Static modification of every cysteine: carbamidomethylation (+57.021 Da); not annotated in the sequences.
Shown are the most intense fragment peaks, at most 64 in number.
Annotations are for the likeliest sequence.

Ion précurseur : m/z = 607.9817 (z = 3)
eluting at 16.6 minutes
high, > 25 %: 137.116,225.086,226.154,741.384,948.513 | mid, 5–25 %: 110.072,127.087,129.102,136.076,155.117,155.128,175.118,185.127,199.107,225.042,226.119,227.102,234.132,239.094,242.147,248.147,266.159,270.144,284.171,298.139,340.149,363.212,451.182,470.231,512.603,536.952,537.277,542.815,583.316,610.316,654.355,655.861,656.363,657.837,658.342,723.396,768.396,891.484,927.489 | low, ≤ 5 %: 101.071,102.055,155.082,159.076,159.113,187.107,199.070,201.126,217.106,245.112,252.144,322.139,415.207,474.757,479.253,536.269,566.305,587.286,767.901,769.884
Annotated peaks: 137.12 is y1-18; 741.38 is y7; 470.23 is y4; 234.13 is b2-18; 583.32 is y5; 284.17 is y2; 266.16 is y2-18; 654.36 is y6; 155.13 is y1; 136.08 is Imm-Y; 927.49 is y9; 769.88 is b14^2; 102.06 is Imm-E; 101.07 is Imm-Q; 252.14 is b2; 415.21 is b3
Peptide call: DK[Label:13C(6)15N(2)]YK[Label:13C(6)15N(2)]DTQSVSAIGEEK[Label:13C(6)15N(2)] (prob. 99%)
Modified residues: a heavy SILAC label on K2, a heavy SILAC label on K4 and a heavy SILAC label on K16 | Share of listed intensity explained: 35% | Measured neutral mass: 1820.923 Da | Order taken from the database: D1-K2, K4-Q7, S8-V9, G13-E14

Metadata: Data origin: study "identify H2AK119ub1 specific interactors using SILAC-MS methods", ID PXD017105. Sample species: Homo sapiens. The sample: strain: HEK293T; material: nuclear extract pull-down; extract: mononucleosome pull-down, in-gel digest; bait: H2AK119ub1 mononucleosome and unmodified H2A mononucleosome mixed. Protease: trypsin. MS2 spectra: HCD, acquired on Q Exactive.